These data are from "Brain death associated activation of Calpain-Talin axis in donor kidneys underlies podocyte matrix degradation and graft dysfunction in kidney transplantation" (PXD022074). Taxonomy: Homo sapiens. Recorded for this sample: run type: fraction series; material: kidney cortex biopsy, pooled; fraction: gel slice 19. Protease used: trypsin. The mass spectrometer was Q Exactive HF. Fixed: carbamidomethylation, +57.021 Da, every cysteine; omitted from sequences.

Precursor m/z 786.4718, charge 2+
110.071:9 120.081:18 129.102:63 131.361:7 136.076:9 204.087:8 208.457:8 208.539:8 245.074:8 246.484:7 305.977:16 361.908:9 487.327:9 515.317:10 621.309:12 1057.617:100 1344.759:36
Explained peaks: y4 = 621.31; y8 = 1057.62; y11 +SSL = 1344.76; b5 = 515.32; a5 = 487.33; Imm-Y = 136.08
Candidate: KVSSLPLLLPYWR
Match confidence: very likely
Modifications: none | Calculated monoisotopic mass: 1570.9235 Da | Mass error: +3.5 ppm | Explained intensity: 52% | Backbone bonds with an ion: 3 of 12 | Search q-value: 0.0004 | Source protein: Isoamyl acetate-hydrolyzing esterase 1 homolog (IAH1, Q2TAA2) | Residues: 219-231 | Species: Homo sapiens | Precursor neutral mass: 1570.929 Da | Order not shown by the fragments: K1-V2, S3-L5, P6-L9, P10-R13